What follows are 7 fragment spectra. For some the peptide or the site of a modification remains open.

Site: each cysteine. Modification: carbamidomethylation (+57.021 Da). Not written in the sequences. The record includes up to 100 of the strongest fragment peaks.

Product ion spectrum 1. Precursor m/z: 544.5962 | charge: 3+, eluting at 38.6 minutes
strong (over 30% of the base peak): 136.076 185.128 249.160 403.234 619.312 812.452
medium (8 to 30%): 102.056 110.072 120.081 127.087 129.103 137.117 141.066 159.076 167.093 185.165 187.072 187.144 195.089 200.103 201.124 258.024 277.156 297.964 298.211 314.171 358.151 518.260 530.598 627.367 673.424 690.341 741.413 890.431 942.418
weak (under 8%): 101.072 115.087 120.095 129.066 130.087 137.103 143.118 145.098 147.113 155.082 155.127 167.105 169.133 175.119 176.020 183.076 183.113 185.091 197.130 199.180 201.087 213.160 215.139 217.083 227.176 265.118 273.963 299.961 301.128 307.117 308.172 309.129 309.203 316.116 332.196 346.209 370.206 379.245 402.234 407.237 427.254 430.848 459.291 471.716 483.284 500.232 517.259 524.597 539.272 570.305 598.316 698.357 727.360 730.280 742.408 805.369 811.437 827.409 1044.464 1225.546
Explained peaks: [(102.056, "immonium E"), (110.072, "immonium H"), (120.081, "immonium F"), (136.076, "immonium Y"), (185.128, "y1"), (185.165, "a2"), (213.160, "b2"), (308.172, "internal IGH"), (316.116, "internal EDA"), (332.196, "y2"), (358.151, "internal GHY"), (379.245, "a4"), (403.234, "y3"), (407.237, "b4"), (471.716, "b9^2+"), (518.260, "y4"), (570.305, "b5"), (619.312, "y5"), (690.341, "y6"), (698.357, "b7"), (805.369, "y7"), (827.409, "b8"), (942.418, "b9"), (1044.464, "y10-H2O"), (1225.546, "y11")]
Proposed peptide: VIGHYAGEDATDAFR[+10.0083] - 0.99
Error: +3.2 ppm
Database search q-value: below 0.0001
Order taken from the database: V1-I2, G3-H4, A6-G7

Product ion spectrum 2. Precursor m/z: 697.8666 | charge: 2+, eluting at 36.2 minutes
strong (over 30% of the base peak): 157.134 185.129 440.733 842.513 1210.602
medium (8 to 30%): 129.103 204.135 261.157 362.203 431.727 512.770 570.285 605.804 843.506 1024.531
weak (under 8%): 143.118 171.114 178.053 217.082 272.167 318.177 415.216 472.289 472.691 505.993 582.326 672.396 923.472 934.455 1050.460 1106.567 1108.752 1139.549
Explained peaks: none made
Proposed peptide: not identified

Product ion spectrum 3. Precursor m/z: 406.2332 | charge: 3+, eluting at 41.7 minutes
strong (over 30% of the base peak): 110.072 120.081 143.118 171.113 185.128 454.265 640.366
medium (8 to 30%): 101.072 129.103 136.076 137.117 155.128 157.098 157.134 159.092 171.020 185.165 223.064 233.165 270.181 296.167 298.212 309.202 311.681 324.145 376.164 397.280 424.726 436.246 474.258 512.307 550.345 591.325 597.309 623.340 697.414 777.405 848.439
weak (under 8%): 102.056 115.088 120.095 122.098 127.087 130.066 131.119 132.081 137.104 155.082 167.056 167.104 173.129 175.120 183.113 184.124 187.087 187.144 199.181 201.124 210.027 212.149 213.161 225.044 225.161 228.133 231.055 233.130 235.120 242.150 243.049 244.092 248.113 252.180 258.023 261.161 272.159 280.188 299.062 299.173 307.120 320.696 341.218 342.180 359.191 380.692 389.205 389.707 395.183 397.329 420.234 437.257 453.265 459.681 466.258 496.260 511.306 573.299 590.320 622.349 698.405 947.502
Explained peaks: [(110.072, "immonium H"), (129.103, "a2"), (157.098, "b2"), (159.092, "immonium W"), (185.128, "y1"), (270.181, "b3"), (296.167, "y5^2+"), (341.218, "internal GIVA"), (380.692, "y6-NH3^2+"), (389.205, "y6^2+"), (389.707, "y6^2+ iso1"), (395.183, "internal AWH"), (424.726, "y7^2+"), (454.265, "y4"), (474.258, "y8^2+"), (591.325, "y5"), (777.405, "y6"), (848.439, "y7"), (947.502, "y8")]
Proposed peptide: VGIVAWHPTAR[+10.0083] - 0.99
Error: +2.1 ppm
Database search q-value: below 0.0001
Order taken from the database: V1-G2, P8-A10

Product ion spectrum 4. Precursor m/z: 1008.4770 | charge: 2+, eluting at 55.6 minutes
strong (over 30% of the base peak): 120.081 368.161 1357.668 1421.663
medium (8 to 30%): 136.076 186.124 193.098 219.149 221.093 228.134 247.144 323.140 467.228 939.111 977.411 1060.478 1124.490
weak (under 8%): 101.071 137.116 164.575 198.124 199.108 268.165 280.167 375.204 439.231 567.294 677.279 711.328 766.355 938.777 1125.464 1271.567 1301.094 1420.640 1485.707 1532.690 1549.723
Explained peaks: [(101.071, "immonium Q"), (120.081, "immonium F"), (136.076, "immonium Y"), (193.098, "a2"), (199.108, "internal PT"), (219.149, "internal FV-CO"), (221.093, "b2"), (228.134, "internal VQ"), (247.144, "internal FV"), (268.165, "y2-CH4SO"), (368.161, "b3"), (375.204, "internal FVQ"), (439.231, "a4"), (467.228, "b4"), (677.279, "y5"), (711.328, "y12^2+"), (766.355, "y13-H2O^2+"), (977.411, "y8"), (1124.490, "y9"), (1357.668, "y12-CH4SO"), (1421.663, "y12"), (1532.690, "y13-NH3"), (1549.723, "y13")]
Proposed peptide: GYFVQPTVFSNVTDEM[+15.9949]R[+10.0083] - 0.90
Error: +3.0 ppm
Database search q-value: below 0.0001
Order taken from the database: G1-Y2, P6-V8, S10-V12, T13-R17

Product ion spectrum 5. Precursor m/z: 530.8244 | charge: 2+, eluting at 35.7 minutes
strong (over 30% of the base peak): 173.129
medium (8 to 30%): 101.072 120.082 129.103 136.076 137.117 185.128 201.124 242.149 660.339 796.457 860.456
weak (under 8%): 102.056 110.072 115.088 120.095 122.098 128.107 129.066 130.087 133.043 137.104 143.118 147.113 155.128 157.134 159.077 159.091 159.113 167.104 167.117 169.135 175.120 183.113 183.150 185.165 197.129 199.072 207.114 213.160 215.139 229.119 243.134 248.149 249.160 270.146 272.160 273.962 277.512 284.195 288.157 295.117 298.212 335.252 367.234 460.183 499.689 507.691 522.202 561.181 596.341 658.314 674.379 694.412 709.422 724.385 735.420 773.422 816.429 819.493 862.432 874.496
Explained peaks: [(102.056, "immonium E"), (167.117, "y1-H2O"), (173.129, "a2"), (183.113, "b2-H2O"), (185.128, "y1"), (201.124, "b2"), (242.149, "y2"), (367.234, "b3"), (694.412, "y6"), (819.493, "b7")]
Proposed peptide: SIR[+10.0083]PLLEGR[+10.0083] - 0.95
Error: +3.7 ppm
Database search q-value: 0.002
Order taken from the database: S1-I2, P4-E7

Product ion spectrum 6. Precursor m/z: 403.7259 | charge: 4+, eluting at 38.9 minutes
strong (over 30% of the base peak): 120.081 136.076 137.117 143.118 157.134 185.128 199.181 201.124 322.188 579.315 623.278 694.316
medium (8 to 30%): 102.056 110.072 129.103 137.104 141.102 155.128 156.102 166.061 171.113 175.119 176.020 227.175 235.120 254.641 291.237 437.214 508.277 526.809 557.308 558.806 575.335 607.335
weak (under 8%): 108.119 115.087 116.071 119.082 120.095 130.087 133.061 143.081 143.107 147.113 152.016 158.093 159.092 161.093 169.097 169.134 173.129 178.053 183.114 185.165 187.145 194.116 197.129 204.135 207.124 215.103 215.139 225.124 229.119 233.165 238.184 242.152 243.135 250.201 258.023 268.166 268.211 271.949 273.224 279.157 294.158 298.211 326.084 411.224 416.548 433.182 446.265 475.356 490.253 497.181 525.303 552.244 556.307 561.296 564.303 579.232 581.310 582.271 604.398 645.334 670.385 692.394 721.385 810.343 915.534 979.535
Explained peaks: [(102.056, "immonium E"), (110.072, "immonium H"), (137.117, "y1-H2O"), (143.118, "a2"), (155.128, "y1"), (171.113, "b2"), (238.184, "y4^2+"), (273.224, "y2-H2O"), (291.237, "y2"), (475.356, "y4"), (526.809, "y9-CH4SO^2+"), (558.806, "y9^2+"), (575.335, "y10-CH4SO^2+"), (604.398, "y5"), (607.335, "y10^2+"), (721.385, "y12^2+"), (979.535, "y8")]
Proposed peptide: AVDIPHM[+15.9949]DIEALK[+8.0142]K[+8.0142] - 0.80

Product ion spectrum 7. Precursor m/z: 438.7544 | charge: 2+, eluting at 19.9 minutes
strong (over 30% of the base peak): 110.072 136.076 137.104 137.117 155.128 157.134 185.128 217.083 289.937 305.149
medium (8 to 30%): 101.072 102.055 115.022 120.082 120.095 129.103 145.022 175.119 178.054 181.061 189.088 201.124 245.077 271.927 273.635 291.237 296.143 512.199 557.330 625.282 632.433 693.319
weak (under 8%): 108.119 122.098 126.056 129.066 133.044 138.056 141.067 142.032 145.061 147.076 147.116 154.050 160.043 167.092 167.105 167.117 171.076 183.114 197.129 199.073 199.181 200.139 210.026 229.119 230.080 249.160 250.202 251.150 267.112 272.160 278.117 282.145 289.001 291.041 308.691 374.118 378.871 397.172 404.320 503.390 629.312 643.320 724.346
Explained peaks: [(102.055, "immonium E"), (137.117, "y1-H2O"), (155.128, "y1"), (217.083, "a2"), (245.077, "b2"), (291.237, "y2"), (374.118, "b3"), (404.320, "y3"), (503.390, "y4"), (632.433, "y5")]
Proposed peptide: DEEVLK[+8.0142]K[+8.0142] - 0.70

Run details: Recorded for this sample: organism: Homo sapiens; hepatitis C virus; strain: Huh7.5; material: cell lysate streptavidin pull-down; extract: biotinylated proteins, streptavidin enrichment, in-gel trypsin digest. Digested with trypsin. Mass spectrometer Q Exactive, fragmentation HCD.